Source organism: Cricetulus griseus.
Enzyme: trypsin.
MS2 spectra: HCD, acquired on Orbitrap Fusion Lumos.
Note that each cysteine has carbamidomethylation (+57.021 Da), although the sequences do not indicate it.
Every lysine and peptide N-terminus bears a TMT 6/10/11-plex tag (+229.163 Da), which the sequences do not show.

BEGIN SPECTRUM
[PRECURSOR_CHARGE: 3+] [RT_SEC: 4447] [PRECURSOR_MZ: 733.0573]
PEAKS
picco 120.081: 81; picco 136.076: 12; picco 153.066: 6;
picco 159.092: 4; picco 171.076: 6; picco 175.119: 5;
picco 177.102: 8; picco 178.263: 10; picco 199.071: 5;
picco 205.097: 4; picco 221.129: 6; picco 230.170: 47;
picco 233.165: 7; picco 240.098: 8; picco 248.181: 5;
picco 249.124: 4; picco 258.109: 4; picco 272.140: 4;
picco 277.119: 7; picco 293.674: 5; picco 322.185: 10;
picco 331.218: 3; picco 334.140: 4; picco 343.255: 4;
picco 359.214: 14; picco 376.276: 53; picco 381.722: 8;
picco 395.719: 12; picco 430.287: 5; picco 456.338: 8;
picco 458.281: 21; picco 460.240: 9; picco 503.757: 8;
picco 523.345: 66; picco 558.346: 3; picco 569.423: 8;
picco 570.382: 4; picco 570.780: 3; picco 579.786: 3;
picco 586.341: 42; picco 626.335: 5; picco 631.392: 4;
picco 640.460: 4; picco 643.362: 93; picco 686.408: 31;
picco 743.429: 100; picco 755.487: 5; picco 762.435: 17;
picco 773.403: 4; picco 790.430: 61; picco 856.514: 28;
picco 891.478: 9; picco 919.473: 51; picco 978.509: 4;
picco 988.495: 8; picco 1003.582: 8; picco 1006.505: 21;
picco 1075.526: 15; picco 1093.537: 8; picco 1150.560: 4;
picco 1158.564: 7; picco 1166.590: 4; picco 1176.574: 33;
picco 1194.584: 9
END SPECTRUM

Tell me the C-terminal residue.
K (lysine).

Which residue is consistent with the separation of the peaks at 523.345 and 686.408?
Observed 163.063, residue mass 163.063, matched to tyrosine (Y).

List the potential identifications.
EVQGFESSTFLGYFK
Assignment confidence: 99%

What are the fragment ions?
immonium F = 120.081; immonium Y = 136.076; internal-GF-CO = 177.102; internal-GF = 205.097; internal-TF-CO = 221.129; intact tag = 230.170; internal-TF = 249.124; internal-FE = 277.119; a1 = 331.218; internal-GFE = 334.140; b1 = 359.214; y1 = 376.276; a2 = 430.287; b2 = 458.281; y2 = 523.345; a3 = 558.346; b3 = 586.341; b4-NH3 = 626.335; b4 = 643.362; y3 = 686.408; y4 = 743.429; a5 = 762.435; b5-NH3 = 773.403; b5 = 790.430; y5 = 856.514; a6 = 891.478; b6 = 919.473; a7 = 978.509; b7-H2O = 988.495; y6 = 1003.582; b7 = 1006.505; b8-H2O = 1075.526; b8 = 1093.537; a9 = 1166.590; b9-H2O = 1176.574; b9 = 1194.584

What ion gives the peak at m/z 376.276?
m/z 376.276 is y1: the last residue (K), charge 1+.